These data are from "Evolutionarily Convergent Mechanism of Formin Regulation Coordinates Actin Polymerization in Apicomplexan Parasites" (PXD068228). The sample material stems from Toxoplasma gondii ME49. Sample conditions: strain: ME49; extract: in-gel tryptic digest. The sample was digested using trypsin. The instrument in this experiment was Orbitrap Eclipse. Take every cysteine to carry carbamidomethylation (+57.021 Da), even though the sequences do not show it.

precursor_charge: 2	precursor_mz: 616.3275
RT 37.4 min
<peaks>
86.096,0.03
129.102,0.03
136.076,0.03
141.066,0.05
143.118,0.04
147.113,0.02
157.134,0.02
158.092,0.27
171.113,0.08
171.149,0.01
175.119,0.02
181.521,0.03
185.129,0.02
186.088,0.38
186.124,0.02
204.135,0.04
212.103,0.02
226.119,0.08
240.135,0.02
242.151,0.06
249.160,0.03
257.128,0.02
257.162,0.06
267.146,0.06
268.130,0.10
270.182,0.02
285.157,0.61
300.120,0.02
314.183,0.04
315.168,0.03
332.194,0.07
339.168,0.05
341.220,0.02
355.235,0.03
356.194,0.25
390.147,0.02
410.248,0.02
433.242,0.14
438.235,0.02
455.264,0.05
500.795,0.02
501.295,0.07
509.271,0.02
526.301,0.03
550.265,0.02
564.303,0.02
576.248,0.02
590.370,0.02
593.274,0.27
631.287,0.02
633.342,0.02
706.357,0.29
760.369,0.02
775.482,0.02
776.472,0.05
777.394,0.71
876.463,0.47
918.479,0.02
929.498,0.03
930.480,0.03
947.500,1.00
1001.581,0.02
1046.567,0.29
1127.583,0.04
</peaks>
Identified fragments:
mz,ion
147.113,y1 +K
204.135,y2 +G
332.194,y3 +Q
433.242,y4 +T
593.274,y5 +C
706.357,y6 +L
777.394,y7 +A
876.463,y8 +V
947.500,y9 +A
1046.567,y10 +V
186.088,b2 +NA
285.157,b3 +V
356.194,b4 +A
455.264,b5 +V
526.301,b6 +A
129.102,y1-H2O
186.124,y2-H2O
314.183,y3-H2O
315.168,y3-NH3
576.248,y5-NH3
760.369,y7-NH3
929.498,y9-H2O
930.480,y9-NH3
267.146,b3-H2O
268.130,b3-NH3
339.168,b4-NH3
438.235,b5-NH3
509.271,b6-NH3
158.092,a2
257.162,a3
143.118,int. AV-CO
157.134,int. AL-CO
171.113,int. AV
185.129,int. AL
242.151,int. AVA
270.182,int. VAV
341.220,int. AVAV
355.235,int. AVAL
390.147,int. CTQ
86.096,immonium L/I
Rank 1: NAVAVALCTQGK
Confidence: 0.99
Modifications: only the fixed ones
Chemical formula: C51H90N16O17S
Calculated monoisotopic mass: 1230.6391 Da
Mass error: +1.1 ppm
Explained intensity: 89%
Backbone bonds with an ion: 10 of 11
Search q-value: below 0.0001
Species: Toxoplasma gondii
Precursor neutral mass: 1230.640 Da
Residues whose order the peaks leave open: N1-A2